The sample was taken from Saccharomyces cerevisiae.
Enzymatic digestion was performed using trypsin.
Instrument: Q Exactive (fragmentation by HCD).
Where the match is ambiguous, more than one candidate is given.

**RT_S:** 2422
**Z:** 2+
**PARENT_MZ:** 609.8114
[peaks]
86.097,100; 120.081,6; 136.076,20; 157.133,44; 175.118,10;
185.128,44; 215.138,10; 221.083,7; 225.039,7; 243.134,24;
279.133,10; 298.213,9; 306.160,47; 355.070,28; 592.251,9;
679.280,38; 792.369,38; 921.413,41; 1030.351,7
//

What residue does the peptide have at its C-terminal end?
Arginine, symbol R.

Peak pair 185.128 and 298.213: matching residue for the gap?
Delta = 113.085; match: leucine or isoleucine (L/I) (residue mass 113.084).

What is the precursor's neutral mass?
1217.608 Da, obtained as 2 × (m/z − 1.00728).

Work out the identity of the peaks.
175.118 → y1 +R
306.160 → y2 +M
592.251 → y5 +NGD
679.280 → y6 +S
792.369 → y7 +L
921.413 → y8 +E
185.128 → b2 +AL
298.213 → b3 +I
157.133 → a2
215.138 → int. IE-CO
243.134 → int. IE
86.097 → imm. L/I

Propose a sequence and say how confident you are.
  ALIELSNGDMR (very strong)

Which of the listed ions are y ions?
y1, y2, y5, y6, y7 and y8.

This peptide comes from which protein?
Replication factor C subunit 3 (RFC3, P38629), residues 196 to 206.